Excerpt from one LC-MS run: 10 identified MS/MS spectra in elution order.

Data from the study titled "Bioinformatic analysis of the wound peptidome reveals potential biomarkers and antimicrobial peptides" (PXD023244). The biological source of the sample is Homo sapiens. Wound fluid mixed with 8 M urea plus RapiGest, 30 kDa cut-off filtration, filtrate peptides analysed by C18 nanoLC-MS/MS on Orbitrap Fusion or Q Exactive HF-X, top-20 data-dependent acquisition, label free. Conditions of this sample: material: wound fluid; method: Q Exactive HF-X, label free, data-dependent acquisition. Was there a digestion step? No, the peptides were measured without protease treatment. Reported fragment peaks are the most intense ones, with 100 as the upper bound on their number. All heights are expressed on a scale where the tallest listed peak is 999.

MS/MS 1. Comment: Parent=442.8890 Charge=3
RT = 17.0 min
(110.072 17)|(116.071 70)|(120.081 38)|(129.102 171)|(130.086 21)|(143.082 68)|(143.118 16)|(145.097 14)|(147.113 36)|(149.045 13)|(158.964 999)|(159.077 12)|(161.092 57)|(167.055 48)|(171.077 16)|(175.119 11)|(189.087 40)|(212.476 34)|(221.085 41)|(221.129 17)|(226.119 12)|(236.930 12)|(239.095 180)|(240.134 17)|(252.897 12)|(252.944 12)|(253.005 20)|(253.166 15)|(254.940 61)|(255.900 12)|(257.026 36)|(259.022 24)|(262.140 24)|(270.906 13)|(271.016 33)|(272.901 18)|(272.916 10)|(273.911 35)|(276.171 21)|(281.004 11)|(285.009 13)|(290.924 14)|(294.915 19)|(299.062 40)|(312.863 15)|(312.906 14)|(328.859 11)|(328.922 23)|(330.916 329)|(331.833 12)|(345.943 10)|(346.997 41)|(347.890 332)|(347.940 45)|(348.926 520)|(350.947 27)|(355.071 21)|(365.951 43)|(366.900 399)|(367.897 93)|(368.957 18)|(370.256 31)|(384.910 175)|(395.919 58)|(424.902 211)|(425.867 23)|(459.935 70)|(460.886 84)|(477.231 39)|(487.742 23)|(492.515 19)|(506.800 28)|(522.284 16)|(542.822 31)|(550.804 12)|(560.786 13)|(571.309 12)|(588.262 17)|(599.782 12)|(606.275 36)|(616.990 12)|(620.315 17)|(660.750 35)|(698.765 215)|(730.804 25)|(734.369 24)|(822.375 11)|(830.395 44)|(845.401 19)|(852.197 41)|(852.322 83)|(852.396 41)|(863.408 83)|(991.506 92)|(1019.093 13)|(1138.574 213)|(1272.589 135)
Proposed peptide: STFKEKESQDK
Probability correct: 90%
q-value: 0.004 | Source protein: Apolipoprotein A-IV (APOA4, P06727)
What each peak is: 147.11 is y1; 262.14 is y2; 477.23 is y4; 606.28 is y5; 734.37 is y6; 863.41 is y7; 991.51 is y8; 1138.57 is y9; 620.32 is y10++; 189.09 is b2; 129.10 is y1-H2O; 130.09 is y1-NH3; 588.26 is y5-H2O; 845.40 is y7-H2O; 487.74 is y8-NH3++; 560.79 is y9-H2O++; 171.08 is b2-H2O; 161.09 is a2; 120.08 is F immonium

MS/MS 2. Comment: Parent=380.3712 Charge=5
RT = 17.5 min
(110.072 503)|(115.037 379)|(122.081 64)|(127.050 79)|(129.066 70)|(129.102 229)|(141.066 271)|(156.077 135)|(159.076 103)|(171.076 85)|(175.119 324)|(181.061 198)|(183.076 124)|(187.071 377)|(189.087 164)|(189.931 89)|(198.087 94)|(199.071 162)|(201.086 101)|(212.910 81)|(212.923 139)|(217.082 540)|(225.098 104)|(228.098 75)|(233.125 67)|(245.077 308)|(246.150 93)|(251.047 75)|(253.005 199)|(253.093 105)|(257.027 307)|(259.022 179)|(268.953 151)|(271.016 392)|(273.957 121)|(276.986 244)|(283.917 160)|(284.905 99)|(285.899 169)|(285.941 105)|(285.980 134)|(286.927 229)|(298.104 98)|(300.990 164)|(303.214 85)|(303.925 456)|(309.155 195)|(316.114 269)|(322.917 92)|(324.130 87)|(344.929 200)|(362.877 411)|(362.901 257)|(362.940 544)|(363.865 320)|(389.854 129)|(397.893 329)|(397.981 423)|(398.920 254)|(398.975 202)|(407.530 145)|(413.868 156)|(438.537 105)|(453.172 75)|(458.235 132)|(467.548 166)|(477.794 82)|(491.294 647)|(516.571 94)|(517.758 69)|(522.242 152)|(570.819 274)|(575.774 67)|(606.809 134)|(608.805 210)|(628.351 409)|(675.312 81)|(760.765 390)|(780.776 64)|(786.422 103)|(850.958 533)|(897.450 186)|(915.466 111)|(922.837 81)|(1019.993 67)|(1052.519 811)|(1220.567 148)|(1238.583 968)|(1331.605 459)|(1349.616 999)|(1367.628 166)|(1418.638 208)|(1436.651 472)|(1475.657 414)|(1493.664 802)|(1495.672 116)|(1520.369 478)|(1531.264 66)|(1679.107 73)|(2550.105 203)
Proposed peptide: ADEAGSEADHEGTHSTKR
Probability correct: 99%
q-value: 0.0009 | Source protein: Fibrinogen alpha chain (FGA, P02671)
What each peak is: 175.12 is y1; 303.21 is y2; 491.29 is y4; 246.15 is y4++; 628.35 is y5; 786.42 is y7; 915.47 is y8; 458.24 is y8++; 1052.52 is y9; 389.85 is y10+++; 1238.58 is y11; 1367.63 is y12; 187.07 is b2; 316.11 is b3; 897.45 is y8-H2O; 517.76 is y9-H2O++; 1220.57 is y11-H2O; 1349.62 is y12-H2O; 675.31 is y12-H2O++; 1436.65 is y13-H2O; 1493.66 is y14-H2O; 298.10 is b3-H2O; 159.08 is a2; 324.13 is int(ADH); 453.17 is int(EADH); 110.07 is H immonium

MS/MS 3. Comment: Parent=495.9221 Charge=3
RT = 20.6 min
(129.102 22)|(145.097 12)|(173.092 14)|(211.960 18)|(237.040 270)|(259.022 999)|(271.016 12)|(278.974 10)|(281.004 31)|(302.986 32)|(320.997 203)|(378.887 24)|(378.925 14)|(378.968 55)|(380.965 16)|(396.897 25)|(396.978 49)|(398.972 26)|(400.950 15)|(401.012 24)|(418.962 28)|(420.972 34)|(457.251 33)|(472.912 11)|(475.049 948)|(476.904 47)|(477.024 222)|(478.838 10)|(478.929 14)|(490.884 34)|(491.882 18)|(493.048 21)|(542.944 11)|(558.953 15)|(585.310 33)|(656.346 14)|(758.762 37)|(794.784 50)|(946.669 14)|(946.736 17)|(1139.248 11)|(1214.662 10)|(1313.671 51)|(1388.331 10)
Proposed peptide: ATASRGASQAGAPQGR
Probability correct: 90%
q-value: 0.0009 | Source protein: Gelsolin (GSN, P06396)
What each peak is: 457.25 is y4; 585.31 is y6; 656.35 is y7; 1313.67 is y14; 173.09 is b2; 145.10 is a2

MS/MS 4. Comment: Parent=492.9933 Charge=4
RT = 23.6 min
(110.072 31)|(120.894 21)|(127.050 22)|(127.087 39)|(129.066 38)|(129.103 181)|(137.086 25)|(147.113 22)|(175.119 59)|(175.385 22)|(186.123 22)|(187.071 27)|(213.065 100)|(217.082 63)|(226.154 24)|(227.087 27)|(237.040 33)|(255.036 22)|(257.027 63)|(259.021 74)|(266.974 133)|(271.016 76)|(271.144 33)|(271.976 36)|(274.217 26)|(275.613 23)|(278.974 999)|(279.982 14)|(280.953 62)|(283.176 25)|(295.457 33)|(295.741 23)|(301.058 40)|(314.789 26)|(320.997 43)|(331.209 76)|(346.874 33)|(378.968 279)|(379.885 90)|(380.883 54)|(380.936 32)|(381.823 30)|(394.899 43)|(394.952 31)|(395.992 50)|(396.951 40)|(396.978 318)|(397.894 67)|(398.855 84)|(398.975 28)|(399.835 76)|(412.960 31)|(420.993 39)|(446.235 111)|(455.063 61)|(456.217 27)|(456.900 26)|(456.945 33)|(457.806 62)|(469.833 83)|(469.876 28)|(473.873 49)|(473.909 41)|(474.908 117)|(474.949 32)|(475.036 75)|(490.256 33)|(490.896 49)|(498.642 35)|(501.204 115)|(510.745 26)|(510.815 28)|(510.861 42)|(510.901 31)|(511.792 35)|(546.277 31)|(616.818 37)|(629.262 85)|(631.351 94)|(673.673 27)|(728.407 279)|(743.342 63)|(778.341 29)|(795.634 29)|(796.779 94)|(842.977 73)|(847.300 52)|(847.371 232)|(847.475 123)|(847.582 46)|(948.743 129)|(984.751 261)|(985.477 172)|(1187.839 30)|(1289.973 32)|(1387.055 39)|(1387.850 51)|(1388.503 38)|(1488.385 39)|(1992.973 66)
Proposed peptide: GDRGDAGPKGADGSPGKDGVR
Probability correct: 90%
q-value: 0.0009 | Source protein: Collagen alpha-1(I) chain (COL1A1, P02452)
What each peak is: 175.12 is y1; 331.21 is y3; 446.24 is y4; 631.35 is y6; 728.41 is y7; 490.26 is y16+++; 501.20 is b5; 629.26 is b7; 456.22 is b10++

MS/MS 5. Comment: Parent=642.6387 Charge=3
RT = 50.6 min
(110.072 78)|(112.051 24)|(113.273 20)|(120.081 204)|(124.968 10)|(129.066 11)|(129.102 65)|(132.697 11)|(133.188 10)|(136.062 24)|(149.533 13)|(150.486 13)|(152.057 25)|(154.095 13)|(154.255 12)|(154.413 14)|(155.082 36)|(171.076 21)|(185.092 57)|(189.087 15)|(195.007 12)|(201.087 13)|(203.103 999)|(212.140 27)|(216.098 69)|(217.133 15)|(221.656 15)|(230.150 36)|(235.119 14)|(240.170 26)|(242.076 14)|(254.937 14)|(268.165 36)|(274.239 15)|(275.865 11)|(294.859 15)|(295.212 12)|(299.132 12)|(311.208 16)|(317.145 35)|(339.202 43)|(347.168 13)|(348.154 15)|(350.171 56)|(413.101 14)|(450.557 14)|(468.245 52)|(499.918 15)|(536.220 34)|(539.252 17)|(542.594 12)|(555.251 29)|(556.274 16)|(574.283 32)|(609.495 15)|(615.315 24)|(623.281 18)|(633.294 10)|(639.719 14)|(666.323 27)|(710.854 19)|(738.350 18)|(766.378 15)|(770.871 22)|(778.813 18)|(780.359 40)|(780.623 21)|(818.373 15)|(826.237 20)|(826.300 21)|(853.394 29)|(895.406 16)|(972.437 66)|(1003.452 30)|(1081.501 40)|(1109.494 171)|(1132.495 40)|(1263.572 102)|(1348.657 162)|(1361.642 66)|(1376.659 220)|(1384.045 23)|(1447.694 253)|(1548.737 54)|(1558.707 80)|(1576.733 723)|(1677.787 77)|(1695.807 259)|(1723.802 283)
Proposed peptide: TNTKESSSHHPGIAEFPS
Probability correct: 99%
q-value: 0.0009 | Source protein: Fibrinogen alpha chain (FGA, P02671)
What each peak is: 203.10 is y2; 350.17 is y3; 633.29 is y12++; 216.10 is b2; 317.15 is b3; 574.28 is b5; 972.44 is b9; 1109.49 is b10; 555.25 is b10++; 1263.57 is b12; 1376.66 is b13; 1447.69 is b14; 1576.73 is b15; 1723.80 is b16; 185.09 is y2-H2O; 299.13 is b3-H2O; 556.27 is b5-H2O; 623.28 is b12-H2O++; 780.36 is b15-NH3++; 853.39 is b16-H2O++; 1081.50 is a10; 1348.66 is a13; 1548.74 is a15; 1695.81 is a16; 155.08 is int(PG); 201.09 is int(AE); 212.14 is int(TK-H2O); 230.15 is int(TK); 235.12 is int(HP); 268.17 is int(PGI); 339.20 is int(PGIA); 348.15 is int(AEF); 468.25 is int(PGIAE); 615.32 is int(PGIAEF); 110.07 is H immonium; 120.08 is F immonium

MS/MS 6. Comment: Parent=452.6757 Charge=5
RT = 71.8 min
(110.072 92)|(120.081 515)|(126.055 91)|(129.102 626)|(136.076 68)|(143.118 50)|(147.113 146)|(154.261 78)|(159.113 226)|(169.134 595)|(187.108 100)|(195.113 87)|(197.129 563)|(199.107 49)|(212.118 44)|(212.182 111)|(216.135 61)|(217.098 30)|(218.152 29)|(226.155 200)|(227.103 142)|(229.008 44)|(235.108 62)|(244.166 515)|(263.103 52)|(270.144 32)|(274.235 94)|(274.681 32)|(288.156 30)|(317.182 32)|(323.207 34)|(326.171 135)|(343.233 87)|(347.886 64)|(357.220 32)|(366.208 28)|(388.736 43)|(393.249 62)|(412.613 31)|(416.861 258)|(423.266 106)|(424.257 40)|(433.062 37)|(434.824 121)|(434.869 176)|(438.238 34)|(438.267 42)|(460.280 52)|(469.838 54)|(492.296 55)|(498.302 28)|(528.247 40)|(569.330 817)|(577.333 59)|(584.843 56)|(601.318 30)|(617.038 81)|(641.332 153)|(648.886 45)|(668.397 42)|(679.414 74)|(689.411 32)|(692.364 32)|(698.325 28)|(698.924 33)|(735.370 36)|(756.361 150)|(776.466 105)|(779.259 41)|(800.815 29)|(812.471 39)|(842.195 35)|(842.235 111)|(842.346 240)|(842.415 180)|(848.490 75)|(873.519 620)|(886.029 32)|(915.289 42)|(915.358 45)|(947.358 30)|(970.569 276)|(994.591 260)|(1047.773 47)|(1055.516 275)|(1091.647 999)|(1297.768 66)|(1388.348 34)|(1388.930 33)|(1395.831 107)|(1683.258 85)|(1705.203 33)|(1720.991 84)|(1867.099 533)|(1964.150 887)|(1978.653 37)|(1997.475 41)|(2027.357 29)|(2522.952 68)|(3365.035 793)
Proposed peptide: VPVPPPKKPEVPPTKVPEVPK
Probability correct: 99%
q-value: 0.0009 | Source protein: Titin (TTN, Q8WZ42)
What each peak is: 147.11 is y1; 244.17 is y2; 343.23 is y3; 569.33 is y5; 668.40 is y6; 994.59 is y9; 1091.65 is y10; 1867.10 is y17; 1964.15 is y18; 197.13 is b2; 393.25 is b4; 357.22 is b10+++; 129.10 is y1-H2O; 226.16 is y2-H2O; 886.03 is b17-NH3++; 169.13 is a2; 323.21 is int(PPK); 326.17 is int(PEV); 424.26 is int(PPTK); 679.41 is int(PKKPEV)

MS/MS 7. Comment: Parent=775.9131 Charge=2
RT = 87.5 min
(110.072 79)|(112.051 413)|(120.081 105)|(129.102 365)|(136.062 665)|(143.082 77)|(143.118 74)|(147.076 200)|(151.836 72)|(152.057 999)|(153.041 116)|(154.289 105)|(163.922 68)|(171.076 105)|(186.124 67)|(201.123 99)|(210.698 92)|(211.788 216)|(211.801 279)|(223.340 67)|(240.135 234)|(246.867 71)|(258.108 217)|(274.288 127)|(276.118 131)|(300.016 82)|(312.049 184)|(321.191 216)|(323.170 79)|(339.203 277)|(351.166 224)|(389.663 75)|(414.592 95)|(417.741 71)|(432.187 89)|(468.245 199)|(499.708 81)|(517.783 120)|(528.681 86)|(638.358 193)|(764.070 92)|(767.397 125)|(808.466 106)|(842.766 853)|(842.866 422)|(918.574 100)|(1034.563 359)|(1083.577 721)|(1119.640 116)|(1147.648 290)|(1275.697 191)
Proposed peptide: (-17.03)-QKVEPLRAELQEGA
Probability correct: 99%
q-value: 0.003 | Source protein: Apolipoprotein A-I (APOA1, P02647)
What each peak is: 147.08 is y2; 276.12 is y3; 1083.58 is y10; 240.14 is b2; 339.20 is b3; 468.25 is b4; 417.74 is b7++; 1034.56 is b9; 517.78 is b9++; 1147.65 is b10; 1275.70 is b11; 638.36 is b11++; 258.11 is y3-H2O; 321.19 is b3-H2O; 767.40 is precursor-NH3++

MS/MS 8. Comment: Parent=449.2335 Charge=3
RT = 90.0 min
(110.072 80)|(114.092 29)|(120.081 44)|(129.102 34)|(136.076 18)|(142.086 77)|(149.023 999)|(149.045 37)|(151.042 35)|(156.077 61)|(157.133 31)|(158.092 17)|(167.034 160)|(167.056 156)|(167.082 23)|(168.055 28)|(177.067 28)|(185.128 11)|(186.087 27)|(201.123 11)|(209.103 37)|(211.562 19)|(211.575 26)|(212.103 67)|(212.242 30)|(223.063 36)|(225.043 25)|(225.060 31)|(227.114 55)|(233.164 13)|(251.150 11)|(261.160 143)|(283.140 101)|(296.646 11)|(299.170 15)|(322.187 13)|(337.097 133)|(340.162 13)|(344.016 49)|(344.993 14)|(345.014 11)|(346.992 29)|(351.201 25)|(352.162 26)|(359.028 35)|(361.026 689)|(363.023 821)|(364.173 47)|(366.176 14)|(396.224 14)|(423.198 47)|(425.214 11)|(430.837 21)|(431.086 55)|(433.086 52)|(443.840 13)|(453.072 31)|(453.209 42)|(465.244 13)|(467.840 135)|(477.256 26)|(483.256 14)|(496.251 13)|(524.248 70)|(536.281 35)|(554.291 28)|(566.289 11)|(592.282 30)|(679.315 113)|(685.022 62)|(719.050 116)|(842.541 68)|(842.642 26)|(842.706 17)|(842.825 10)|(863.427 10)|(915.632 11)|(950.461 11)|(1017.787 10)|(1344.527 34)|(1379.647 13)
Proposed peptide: PNALSALSDLHAH
Probability correct: 90%
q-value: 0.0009 | Source protein: Hemoglobin subunit alpha (HBA1, P69905)
What each peak is: 156.08 is y1; 227.11 is y2; 364.17 is y3; 477.26 is y4; 592.28 is y5; 296.65 is y5++; 679.32 is y6; 340.16 is y6++; 950.46 is y9; 212.10 is b2; 283.14 is b3; 396.22 is b4; 483.26 is b5; 554.29 is b6; 209.10 is y2-H2O; 465.24 is b5-H2O; 536.28 is b6-H2O; 110.07 is H immonium

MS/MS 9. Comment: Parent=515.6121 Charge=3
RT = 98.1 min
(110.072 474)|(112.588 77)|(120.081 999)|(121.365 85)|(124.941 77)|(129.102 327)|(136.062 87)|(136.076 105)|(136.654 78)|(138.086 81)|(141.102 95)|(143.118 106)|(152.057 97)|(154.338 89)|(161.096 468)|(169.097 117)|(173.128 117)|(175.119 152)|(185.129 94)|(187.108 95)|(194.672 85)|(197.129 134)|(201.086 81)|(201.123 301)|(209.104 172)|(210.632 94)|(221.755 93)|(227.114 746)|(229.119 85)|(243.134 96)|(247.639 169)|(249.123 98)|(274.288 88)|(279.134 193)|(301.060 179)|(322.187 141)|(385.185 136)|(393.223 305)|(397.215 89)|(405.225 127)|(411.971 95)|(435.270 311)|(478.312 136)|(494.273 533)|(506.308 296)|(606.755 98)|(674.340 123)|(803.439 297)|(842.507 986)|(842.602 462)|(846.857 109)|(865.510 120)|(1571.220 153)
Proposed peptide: LAAHLPAEFTPAVHA
Probability correct: 99%
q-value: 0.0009 | Source protein: Hemoglobin subunit alpha (HBA1, P69905)
What each peak is: 227.11 is y2; 397.22 is y4; 494.27 is y5; 247.64 is y5++; 185.13 is b2; 393.22 is b4; 506.31 is b5; 803.44 is b8; 209.10 is y2-H2O; 478.31 is a5; 322.19 is int(AHL); 405.23 is int(PAVH); 110.07 is H immonium; 120.08 is F immonium

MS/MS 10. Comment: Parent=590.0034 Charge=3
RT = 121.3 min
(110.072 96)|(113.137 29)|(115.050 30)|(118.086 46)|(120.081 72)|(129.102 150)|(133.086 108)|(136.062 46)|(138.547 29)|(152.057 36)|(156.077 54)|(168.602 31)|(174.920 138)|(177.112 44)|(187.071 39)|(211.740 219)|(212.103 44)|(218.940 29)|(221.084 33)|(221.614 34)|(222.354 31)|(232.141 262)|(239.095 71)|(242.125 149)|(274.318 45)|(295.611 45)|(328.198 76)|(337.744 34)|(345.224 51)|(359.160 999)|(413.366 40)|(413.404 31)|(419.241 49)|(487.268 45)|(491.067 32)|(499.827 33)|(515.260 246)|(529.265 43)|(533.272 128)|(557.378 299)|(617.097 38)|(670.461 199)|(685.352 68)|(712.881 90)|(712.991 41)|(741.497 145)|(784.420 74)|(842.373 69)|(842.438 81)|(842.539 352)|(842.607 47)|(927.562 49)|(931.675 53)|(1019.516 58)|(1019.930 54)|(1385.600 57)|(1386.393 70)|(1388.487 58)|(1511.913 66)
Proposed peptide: KVNVDEVGGEALGRLLV
Probability correct: 99%
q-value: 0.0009 | Source protein: Hemoglobin subunit beta (HBB, P68871)
What each peak is: 118.09 is y1; 557.38 is y5; 670.46 is y6; 741.50 is y7; 927.56 is y9; 685.35 is b6; 784.42 is b7; 712.88 is b14++